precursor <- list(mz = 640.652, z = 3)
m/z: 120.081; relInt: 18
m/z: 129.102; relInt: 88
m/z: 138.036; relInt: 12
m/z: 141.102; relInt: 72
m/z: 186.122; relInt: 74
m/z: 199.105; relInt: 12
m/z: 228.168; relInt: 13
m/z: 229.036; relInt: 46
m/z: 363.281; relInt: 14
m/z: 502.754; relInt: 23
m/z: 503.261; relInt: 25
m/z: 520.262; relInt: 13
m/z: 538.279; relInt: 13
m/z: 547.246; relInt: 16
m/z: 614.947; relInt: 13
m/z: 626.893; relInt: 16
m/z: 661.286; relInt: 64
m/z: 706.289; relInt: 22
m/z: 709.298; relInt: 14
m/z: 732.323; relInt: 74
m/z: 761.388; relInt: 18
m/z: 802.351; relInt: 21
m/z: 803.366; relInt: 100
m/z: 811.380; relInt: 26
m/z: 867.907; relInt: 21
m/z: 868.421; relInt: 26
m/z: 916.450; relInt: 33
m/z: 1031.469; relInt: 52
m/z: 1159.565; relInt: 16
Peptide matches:
1) (cam)-KIGFEEKDIAANEENR | likely, 65%
2) K(cam)IGFEEKDIAANEENR | long shot, 20%
The doubt is over which residue is modified.
Organism: Homo sapiens
Measured neutral mass: 1918.934 Da
Assigned peaks (first sequence):
120.081 → immonium F
141.102 → b2-H2O(2+)
186.122 → b1
502.754 → b8(2+)
547.246 → y4
661.286 → y5
732.323 → y6
761.388 → b6
803.366 → y7
811.380 → y14(2+)
867.907 → y15(2+)
916.450 → y8
1031.469 → y9
1159.565 → y10

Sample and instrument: Derived from Homo sapiens. Recorded for this sample: material: frontal cortex; clinical group: Alzheimer's disease. The digestion used Lys-N. Recorded with HCD fragmentation (instrument: Orbitrap Eclipse).